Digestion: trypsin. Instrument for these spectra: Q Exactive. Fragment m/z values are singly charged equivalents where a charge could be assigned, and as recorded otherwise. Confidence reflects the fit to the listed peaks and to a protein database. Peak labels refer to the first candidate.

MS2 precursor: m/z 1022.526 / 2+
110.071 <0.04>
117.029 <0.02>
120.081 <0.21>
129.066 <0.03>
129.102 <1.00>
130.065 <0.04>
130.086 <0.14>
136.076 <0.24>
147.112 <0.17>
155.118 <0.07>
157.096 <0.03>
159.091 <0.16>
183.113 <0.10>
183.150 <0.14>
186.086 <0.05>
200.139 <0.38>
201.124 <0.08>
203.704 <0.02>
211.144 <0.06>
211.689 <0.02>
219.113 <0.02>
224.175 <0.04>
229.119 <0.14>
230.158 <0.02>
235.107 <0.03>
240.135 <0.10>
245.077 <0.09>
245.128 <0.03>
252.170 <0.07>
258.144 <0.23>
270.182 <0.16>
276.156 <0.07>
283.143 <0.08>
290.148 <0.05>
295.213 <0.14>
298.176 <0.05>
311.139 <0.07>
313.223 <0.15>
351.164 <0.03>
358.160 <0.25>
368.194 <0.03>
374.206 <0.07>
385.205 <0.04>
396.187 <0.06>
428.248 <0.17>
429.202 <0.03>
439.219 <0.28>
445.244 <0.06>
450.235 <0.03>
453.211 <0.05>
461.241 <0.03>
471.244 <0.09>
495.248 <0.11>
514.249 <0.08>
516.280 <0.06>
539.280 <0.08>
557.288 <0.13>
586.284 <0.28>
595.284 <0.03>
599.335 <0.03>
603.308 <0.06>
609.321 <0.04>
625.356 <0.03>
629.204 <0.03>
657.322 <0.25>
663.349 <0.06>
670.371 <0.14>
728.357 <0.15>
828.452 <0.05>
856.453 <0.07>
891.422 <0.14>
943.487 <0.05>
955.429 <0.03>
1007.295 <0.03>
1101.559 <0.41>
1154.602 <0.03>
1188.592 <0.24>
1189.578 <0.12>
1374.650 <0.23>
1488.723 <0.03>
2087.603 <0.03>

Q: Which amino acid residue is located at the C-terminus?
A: The residue is lysine (K).

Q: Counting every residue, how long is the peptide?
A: It contains 17 residues.

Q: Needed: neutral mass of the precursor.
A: It is 2043.037 Da, since (m/z − 1.00728) × 2 gives that value.

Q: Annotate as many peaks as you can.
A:
y1: 147.112
y2: 276.156
y3: 439.219
y4: 586.284
y5: 657.322
y6: 728.357
y7: 891.422
y9: 1101.559
y10: 1188.592
y11: 1374.650
b2: 200.139
b3: 313.223
b4: 428.248
b5: 557.288
b6: 670.371
b7: 856.453
b8: 943.487
y1-H2O: 129.102
y1-NH3: 130.086
y2-H2O: 258.144
b2-NH3: 183.113
b3-H2O: 295.213
b5-H2O: 539.280
PI-CO internal: 183.150
LD-CO internal: 201.124
PI internal: 211.144
AF internal: 219.113
LD internal: 229.119
YA internal: 235.107
DE internal: 245.077
FY-CO internal: 283.143
AAF internal: 290.148
SPI internal: 298.176
FY internal: 311.139
LDE internal: 358.160
PIY internal: 374.206
PIYA internal: 445.244
YAAF internal: 453.211
SPIY internal: 461.241
LDEL internal: 471.244
PIYAA internal: 516.280
PIYAAF internal: 663.349
F immonium: 120.081
Y immonium: 136.076
W immonium: 159.091

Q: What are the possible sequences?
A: AKLDELWSPIYAAFYEK [almost certain, 99%]

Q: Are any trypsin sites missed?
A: Missed cleavage count: 1; located after K2.

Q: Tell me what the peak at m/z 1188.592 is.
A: The ion at m/z 1188.592 is y10, corresponding to the last 10 residues (SPIYAAFYEK), charge 1+.